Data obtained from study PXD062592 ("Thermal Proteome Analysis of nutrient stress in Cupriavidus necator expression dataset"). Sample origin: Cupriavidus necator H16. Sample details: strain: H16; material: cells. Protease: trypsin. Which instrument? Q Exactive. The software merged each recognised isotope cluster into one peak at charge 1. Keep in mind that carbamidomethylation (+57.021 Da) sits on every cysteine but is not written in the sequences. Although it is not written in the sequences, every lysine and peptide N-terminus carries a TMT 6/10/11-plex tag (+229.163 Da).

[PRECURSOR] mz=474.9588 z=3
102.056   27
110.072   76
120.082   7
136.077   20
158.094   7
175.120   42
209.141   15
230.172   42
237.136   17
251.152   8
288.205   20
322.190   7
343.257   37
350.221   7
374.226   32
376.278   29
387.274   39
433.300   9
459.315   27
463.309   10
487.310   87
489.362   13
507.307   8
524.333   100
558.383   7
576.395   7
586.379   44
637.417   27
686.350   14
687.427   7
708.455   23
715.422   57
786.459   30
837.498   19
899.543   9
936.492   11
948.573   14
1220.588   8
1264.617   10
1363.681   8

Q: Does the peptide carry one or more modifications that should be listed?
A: No, there is none to report.

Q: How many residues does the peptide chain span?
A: The peptide has 11 residues.

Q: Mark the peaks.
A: immonium E (102.06); immonium H (110.07); y1-NH3 (158.09); y1 (175.12); int. HV-CO (209.14); whole tag (230.17); int. HV (237.14); int. LH (251.15); y2 (288.21); int. ALH (322.19); int. LHV (350.22); b2 (374.23); y3 (387.27); a3 (459.32); b3 (487.31); y4-NH3 (507.31); y4 (524.33); a4 (558.38); b4 (586.38); y5 (637.42); a5 (687.43); y6 (708.46); b5 (715.42); b6 (786.46); y7 (837.50); b7 (899.54)

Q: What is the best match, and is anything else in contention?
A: SGLVEALHVLR (99%)

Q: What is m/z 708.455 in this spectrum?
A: At m/z 708.455: y6, corresponding to the last 6 residues (ALHVLR), charge 1+.

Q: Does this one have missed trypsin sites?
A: There are none.

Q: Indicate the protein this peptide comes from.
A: PhoH-like protein (phoH, Q0KE94), residues 284 to 294.